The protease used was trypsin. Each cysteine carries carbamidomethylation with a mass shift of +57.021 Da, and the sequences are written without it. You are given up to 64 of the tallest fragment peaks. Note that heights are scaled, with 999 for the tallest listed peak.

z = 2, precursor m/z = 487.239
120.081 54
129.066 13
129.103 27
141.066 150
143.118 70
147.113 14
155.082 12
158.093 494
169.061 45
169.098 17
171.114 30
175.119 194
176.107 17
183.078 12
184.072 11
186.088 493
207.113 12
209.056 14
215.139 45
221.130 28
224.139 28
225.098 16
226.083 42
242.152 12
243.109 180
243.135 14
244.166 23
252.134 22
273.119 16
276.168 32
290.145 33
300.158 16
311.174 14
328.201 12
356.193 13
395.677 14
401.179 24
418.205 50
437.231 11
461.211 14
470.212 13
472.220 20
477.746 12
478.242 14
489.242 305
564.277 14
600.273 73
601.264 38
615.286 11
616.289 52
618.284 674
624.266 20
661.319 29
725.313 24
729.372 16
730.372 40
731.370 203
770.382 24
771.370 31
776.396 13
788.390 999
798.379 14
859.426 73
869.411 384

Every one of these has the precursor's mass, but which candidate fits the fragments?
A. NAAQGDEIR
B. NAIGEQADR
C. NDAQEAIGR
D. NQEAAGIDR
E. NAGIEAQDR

Select E (NAGIEAQDR). Ion types: b and y; matched: 4 for A, 8 for B, 2 for C, 5 for D and 11 for E.

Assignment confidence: secure
Assignments: 788.390 y7; 618.284 y5; 158.093 a2; 186.088 b2; 489.242 y4; 731.370 y6; 175.119 y1; 243.109 b3; 859.426 y8; 600.273 y5-H2O; 143.118 int(GI-CO); 418.205 y3; 169.061 b2-NH3; 215.139 int(IE-CO); 226.083 b3-NH3; 601.264 y5-NH3; 290.145 y2; 771.370 y7-NH3; 171.114 int(GI); 770.382 y7-H2O; 401.179 y3-NH3; 472.220 y4-NH3; 273.119 y2-NH3; 300.158 int(GIE); 225.098 b3-H2O; 243.135 int(IE); 129.066 int(AG); 356.193 b4; 242.152 int(AGI); 328.201 a4